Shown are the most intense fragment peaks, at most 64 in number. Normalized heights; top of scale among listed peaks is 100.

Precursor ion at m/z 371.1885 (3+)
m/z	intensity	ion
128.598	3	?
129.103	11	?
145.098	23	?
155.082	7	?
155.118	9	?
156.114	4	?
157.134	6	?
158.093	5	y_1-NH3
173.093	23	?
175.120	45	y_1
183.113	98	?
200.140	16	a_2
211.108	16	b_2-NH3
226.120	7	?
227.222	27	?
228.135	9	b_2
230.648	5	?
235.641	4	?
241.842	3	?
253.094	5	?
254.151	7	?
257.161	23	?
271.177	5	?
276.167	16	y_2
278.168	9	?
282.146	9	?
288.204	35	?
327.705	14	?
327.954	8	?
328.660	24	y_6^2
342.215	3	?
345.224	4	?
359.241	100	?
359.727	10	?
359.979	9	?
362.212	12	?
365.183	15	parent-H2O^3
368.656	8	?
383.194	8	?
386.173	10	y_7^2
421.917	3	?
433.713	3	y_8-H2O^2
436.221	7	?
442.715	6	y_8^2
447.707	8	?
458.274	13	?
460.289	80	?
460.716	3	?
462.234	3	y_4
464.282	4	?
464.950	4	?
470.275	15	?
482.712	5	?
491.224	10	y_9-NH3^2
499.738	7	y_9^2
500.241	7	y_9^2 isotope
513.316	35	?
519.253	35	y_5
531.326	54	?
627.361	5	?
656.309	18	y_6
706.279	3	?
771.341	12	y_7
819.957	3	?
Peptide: LNLDHGGETR
Estimated confidence: 99%
Chemical formula: C45H74N16O17
Monoisotopic mass: 1110.5418 Da
Error: +1.7 ppm
Explained intensity: 26%

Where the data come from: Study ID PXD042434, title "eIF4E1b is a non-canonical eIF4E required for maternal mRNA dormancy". Sample organism: Danio rerio. The study asks how the germline-specific cap-binding protein eIF4E1b stores and represses maternal mRNAs in zebrafish. Interaction partners were identified by anti-GFP immunoprecipitation with mass spectrometry from oocytes and embryos expressing GFP-tagged eIF4E1b or eIF4E1c, with wild-type lysates as bead controls. TMT proteomics of embryo stages and proteomics of mutant gonads were also performed. The proteins had been digested by trypsin. Tandem mass spectra were obtained by HCD.